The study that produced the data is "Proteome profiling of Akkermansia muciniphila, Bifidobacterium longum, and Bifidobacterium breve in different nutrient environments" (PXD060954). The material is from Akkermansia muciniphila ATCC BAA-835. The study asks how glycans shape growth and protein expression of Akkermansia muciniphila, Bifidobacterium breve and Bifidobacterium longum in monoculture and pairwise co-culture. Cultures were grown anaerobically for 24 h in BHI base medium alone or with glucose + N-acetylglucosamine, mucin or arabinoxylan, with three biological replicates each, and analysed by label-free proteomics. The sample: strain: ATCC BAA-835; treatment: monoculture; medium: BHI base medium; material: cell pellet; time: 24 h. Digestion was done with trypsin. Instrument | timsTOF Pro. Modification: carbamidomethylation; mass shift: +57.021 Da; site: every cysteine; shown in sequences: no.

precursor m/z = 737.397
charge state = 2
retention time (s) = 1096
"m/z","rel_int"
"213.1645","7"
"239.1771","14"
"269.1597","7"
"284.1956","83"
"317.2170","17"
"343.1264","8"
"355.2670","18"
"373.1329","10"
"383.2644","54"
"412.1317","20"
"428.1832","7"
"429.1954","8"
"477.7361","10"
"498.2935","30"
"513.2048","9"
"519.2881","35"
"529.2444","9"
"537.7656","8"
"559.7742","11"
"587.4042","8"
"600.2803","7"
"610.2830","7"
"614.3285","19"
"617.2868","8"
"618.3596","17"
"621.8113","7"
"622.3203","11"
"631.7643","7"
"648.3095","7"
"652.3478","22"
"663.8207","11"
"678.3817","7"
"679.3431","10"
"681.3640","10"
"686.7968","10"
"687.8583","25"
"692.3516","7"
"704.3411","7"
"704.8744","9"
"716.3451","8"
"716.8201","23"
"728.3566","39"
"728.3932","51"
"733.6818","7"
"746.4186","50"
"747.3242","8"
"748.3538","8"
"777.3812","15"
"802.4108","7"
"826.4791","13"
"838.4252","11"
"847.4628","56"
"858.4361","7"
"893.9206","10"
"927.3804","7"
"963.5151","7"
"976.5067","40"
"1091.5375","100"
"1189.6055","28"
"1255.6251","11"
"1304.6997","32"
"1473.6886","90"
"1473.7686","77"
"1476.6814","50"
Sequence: VALVDETQVW[Oxidation]AVK (confidence 90%)
Elemental formula: C67H108N16O21
Share of listed intensity explained: 43%
Protein match: Large ribosomal subunit protein bL35 (rpmI, B2ULJ0)
Protein positions: 51-63
Residues the ladder does not order: A11-K13
Explained peaks:
| m/z | ion |
|---|---|
| 284.1956 | b_3 |
| 317.2170 | y_3 |
| 355.2670 | a_4 |
| 383.2644 | b_4 |
| 498.2935 | b_5 |
| 519.2881 | y_4 |
| 537.7656 | y_9-NH3^2 |
| 618.3596 | y_5 |
| 652.3478 | y_11^2 |
| 679.3431 | y_12-NH3^2 |
| 687.8583 | y_12^2 |
| 746.4186 | y_6 |
| 838.4252 | b_8-H2O |
| 847.4628 | y_7 |
| 976.5067 | y_8 |
| 1091.5375 | y_9 |